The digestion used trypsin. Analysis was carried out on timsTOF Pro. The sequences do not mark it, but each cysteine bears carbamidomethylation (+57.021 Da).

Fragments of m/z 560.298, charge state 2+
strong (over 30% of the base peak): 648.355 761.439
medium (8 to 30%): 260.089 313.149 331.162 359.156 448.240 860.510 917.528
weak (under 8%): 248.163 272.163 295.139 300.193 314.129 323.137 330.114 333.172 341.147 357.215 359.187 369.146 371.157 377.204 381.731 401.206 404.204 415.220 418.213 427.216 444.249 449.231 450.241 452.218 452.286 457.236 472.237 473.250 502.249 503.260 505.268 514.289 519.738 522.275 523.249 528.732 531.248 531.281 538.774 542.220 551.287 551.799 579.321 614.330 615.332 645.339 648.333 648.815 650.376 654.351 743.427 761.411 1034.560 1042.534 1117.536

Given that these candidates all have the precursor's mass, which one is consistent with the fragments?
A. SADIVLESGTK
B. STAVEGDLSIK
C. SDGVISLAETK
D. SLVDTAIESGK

SDGVISLAETK, choice C. Match counts for b and y ions: 1 for A, 2 for B, 10 for C and 2 for D.

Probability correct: 99%
Interpreted peaks: 248.163 y2 | 260.089 b3 | 272.163 y5-H2O^2+ | 300.193 VIS internal | 331.162 a4 | 341.147 b4-H2O | 357.215 GVIS internal | 359.156 b4 | 359.187 y3-H2O | 377.204 y3 | 401.206 SLAE internal | 415.220 LAET internal | 444.249 a5 | 448.240 y4 | 472.237 b5 | 551.287 prec-H2O^2+ | 648.355 y6 | 654.351 b7-H2O | 743.427 y7-H2O | 761.439 y7 | 860.510 y8 | 917.528 y9